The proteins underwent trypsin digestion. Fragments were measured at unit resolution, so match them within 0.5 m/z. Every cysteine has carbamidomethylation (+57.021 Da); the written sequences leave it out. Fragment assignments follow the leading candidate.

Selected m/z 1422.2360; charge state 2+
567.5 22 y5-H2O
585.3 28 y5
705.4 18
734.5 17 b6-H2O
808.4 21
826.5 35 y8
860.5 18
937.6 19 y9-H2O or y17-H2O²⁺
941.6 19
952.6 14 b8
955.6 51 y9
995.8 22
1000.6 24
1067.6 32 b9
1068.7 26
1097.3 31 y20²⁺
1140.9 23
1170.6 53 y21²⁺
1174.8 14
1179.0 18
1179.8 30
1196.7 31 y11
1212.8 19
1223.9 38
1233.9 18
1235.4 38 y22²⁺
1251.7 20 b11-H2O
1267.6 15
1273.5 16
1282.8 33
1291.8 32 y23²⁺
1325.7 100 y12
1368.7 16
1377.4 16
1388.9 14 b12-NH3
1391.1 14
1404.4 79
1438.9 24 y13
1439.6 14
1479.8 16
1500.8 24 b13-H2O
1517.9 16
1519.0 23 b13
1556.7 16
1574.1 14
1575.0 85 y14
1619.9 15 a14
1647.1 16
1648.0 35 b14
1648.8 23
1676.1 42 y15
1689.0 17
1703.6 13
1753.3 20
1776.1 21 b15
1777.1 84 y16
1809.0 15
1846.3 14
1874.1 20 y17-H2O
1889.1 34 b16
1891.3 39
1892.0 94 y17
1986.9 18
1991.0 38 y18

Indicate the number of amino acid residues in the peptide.
25 residues.

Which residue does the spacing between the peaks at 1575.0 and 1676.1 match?
A gap of 101.1 fits threonine (T), residue mass 101.0.

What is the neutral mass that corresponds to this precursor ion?
With 1.00728 as the proton mass, (m/z − 1.00728) × 2 = 2842.457 Da.

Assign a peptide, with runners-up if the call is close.
FNIEFTTVDTTK[+8.0142]LEQIEGAIQSNTK[+8.0142]
Posterior probability: 99%

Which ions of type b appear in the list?
b8, b9, b13, b14, b15 and b16.